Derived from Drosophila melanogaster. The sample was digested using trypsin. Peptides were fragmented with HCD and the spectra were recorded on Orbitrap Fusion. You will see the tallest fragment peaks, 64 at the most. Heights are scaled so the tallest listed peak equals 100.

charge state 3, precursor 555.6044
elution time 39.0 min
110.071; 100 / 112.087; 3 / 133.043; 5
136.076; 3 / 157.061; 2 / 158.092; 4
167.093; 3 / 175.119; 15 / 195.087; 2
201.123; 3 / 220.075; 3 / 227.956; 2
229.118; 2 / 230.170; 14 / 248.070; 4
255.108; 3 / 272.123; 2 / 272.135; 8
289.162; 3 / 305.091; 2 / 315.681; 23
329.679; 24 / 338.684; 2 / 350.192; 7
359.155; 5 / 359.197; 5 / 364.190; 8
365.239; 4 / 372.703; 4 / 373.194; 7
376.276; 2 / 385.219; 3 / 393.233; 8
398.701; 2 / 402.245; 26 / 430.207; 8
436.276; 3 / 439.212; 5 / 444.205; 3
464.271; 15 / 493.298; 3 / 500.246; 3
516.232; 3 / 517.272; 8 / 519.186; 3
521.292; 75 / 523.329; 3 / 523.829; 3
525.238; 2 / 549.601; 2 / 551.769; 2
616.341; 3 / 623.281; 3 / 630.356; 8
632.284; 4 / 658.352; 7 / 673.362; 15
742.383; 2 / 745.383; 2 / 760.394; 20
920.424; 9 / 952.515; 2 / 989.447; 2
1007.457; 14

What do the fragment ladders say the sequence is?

At charge 3+, a precursor m/z of 555.6044 gives a neutral mass of 1663.791 Da.

y series, read from the C-terminus, beginning at water plus a proton (19.018):
y1 175.119: +156.101 = R
y2 289.162: +114.043 = N
y3 402.245: +113.083 = L/I
y4 517.272: +115.027 = D
y5 616.341: +99.069 = V
y6 673.362: +57.021 = G
y7 760.394: +87.032 = S
y8 920.424: +160.030 = C(+57.02)
y9 1007.457: +87.033 = S
Gap from the last y ion to MH+: 657.34 = a gap (residues unknown)

b series, read from the N-terminus, beginning at a proton (1.007):
b1 393.233: +392.226 = Y with the terminal +229.16
b2 464.271: +71.038 = A
b3 521.292: +57.021 = G
b4 658.352: +137.060 = H
b5 745.383: +87.031 = S

Answer: the peptide is [+229.1629]-YAGHSC[+57.0215]SGVDINR, with calculated mass 1663.794 Da. Note that the steps do not separate L from I.

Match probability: 0.99
Assignments: H immonium 110.071, b3 521.292, y3 402.245, b4^2 329.679, y7 760.394, y6 673.362, b2 464.271, y1 175.119, cleaved tag 230.170, y9 1007.457, y8 920.424, y4 517.272, b1 393.233, a4 630.356, y2-NH3 272.135, b5-H2O^2 364.190, b4 658.352, b5^2 373.194, C(cam) immonium 133.043, internal SGVD 359.155, y1-NH3 158.092, b10^2 632.284, a1 365.239, internal SC[+57.0215] 248.070, a3 493.298, b8-H2O^2 516.232, internal GH-CO 167.093, b6-H2O^2 444.205, y4-NH3 500.246, internal DI-CO 201.123, y5 616.341, b10-H2O^2 623.281, Y immonium 136.076, y3-NH3 385.219, y2 289.162, a2 436.276, R-NH3 immonium 112.087, internal SC[+57.0215]-CO 220.075, y9-H2O 989.447, internal C[+57.0215]SG 305.091, y7-H2O 742.383, b8^2 525.238, internal GVD 272.123, internal GH 195.087, internal DI 229.118, p-H2O^3 549.601, b5 745.383